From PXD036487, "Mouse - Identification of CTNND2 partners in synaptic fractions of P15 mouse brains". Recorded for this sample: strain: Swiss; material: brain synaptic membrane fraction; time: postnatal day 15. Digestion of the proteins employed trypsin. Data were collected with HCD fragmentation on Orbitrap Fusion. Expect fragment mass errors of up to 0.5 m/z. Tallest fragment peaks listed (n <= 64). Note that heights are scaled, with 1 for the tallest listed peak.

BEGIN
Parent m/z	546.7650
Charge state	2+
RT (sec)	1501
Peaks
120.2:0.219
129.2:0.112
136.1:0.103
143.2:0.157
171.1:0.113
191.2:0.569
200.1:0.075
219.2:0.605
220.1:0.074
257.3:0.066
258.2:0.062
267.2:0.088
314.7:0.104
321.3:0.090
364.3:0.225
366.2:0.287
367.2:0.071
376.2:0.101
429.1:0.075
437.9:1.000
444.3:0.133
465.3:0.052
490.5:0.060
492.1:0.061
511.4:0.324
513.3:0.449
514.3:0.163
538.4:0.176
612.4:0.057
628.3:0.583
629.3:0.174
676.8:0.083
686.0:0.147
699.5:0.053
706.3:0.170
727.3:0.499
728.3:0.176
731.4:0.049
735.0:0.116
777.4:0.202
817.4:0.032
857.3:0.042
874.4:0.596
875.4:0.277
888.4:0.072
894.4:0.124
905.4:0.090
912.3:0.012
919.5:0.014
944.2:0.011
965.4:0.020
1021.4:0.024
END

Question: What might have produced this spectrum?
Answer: AFFVDHNSR
Match confidence: firm, 99%

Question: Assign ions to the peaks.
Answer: 120.2 [imm. F], 191.2 [a2+], 219.2 [b2+], 257.3 [y4++], 314.7 [y5++], 364.3 [y6++], 366.2 [b3+], 367.2 [b3+ isotope], 376.2 [y3+], 437.9 [y7++], 465.3 [b4+], 511.4 [y8++], 513.3 [y4+], 514.3 [y4+ isotope], 628.3 [y5+], 629.3 [y5+ isotope], 727.3 [y6+], 728.3 [y6+ isotope], 874.4 [y7+], 875.4 [y7+ isotope], 1021.4 [y8+]

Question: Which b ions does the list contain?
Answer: b2, b3 and b4.

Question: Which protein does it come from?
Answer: E3 ubiquitin-protein ligase HECW2 (Hecw2, Q6I6G8), residues 1007 to 1015.

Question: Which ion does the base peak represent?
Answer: The signal at m/z 437.9 is annotated y7++: the last 7 residues (FVDHNSR), charge 2+.